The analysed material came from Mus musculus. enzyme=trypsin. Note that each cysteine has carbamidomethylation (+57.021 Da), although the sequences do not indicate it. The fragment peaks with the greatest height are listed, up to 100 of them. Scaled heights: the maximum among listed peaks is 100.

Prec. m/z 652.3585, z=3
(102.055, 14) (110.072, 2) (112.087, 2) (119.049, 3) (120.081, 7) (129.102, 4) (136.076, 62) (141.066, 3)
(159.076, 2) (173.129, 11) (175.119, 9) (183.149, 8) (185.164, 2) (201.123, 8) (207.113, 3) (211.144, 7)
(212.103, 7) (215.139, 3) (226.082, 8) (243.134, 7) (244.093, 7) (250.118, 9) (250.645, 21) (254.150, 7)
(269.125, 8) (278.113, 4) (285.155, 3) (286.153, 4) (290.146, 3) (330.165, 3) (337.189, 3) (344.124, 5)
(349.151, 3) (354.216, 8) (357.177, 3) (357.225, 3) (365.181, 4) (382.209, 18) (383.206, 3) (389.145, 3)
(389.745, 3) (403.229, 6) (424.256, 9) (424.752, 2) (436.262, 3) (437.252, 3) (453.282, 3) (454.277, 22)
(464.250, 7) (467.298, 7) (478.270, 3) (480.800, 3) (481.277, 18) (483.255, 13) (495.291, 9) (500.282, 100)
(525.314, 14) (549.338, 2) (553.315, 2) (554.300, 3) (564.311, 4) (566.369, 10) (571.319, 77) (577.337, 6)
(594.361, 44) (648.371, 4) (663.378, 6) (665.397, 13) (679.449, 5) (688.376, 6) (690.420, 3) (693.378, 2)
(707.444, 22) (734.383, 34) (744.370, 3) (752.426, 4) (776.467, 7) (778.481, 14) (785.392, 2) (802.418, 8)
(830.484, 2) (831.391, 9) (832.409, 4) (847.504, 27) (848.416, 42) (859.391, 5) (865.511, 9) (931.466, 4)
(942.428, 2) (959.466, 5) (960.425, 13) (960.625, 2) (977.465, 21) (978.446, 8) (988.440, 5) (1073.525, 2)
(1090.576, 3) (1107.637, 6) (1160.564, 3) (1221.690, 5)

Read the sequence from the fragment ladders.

A precursor at m/z 652.3585 with charge 3+ means a neutral mass of 1954.054 Da.

y fragments, read from the C-terminus, starting with one water and one proton (19.018):
y1 175.119: +156.101 = R
y2 290.146: +115.027 = possibly D
y3 403.229: +113.083 = L/I
y4 500.282: +97.053 = P
y5 571.319: +71.037 = A
y6 734.383: +163.064 = Y
y7 848.416: +114.033 = N
y8 977.465: +129.049 = E
Gap between the last y ion and the whole peptide (MH+): 977.60 = an unread stretch

b ions in order from the N-terminus, measured from a proton (1.007):
b2 211.144: +210.137 = a gap that may be L/I + P (this step gives no order)
b4 382.209: +171.065 = a gap that may be G + N (this step gives no order)
b5 495.291: +113.082 = L/I
b6 594.361: +99.070 = V
b7 707.444: +113.083 = L/I
b8 778.481: +71.037 = A
b9 865.511: +87.030 = S
b11 1107.637: +242.126 = a gap that may be E + L/I, or K + N (this step gives no order)
b12 1221.690: +114.053 = N

Joining the ladders at b 865.511 and y 977.465: 113.09 = L/I

Sequence with mass gaps: [gap 210.137][gap 171.065]LVLASLENYAPL[gap 115.027]R. L is written for L/I.

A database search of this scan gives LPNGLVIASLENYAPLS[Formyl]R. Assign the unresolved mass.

LP weighs 210.137, for the gap of 210.137.
NG weighs 171.064, for the gap of 171.065.
S[Formyl] weighs 115.027, for the gap of 115.027.
The peptide's calculated mass is 1954.052 Da.

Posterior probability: 90%
Fragment ions:
* 175.119 = y1+
* 290.146 = y2+
* 403.229 = y3+
* 500.282 = y4+
* 250.645 = y4++
* 571.319 = y5+
* 734.383 = y6+
* 848.416 = y7+
* 977.465 = y8+
* 211.144 = b2+
* 382.209 = b4+
* 495.291 = b5+
* 594.361 = b6+
* 707.444 = b7+
* 778.481 = b8+
* 865.511 = b9+
* 1107.637 = b11+
* 1221.690 = b12+
* 483.255 = y4-NH3+
* 553.315 = y5-H2O+
* 554.300 = y5-NH3+
* 831.391 = y7-NH3+
* 959.466 = y8-H2O+
* 1073.525 = y9-NH3+
* 1160.564 = y10-NH3+
* 365.181 = b4-NH3+
* 478.270 = b5-NH3+
* 577.337 = b6-NH3+
* 690.420 = b7-NH3+
* 847.504 = b9-H2O+
* 183.149 = a2+
* 354.216 = a4+
* 467.298 = a5+
* 566.369 = a6+
* 679.449 = a7+
* 141.066 = AS-H2O internal
* 159.076 = AS internal
* 173.129 = SL-CO internal
* 201.123 = SL internal
* 212.103 = PN internal
* 215.139 = LE-CO internal
* 226.082 = EN-H2O internal
* 243.134 = LE internal
* 244.093 = EN internal
* 250.118 = NY-CO internal
* 269.125 = PNG internal
* 278.113 = NY internal
* 285.155 = NGL internal
* 330.165 = SLE internal
* 349.151 = NYA internal
* 357.177 = LEN internal
* 481.277 = PNGLV internal
* 102.055 = E immonium
* 112.087 = R-NH3 immonium
* 136.076 = Y immonium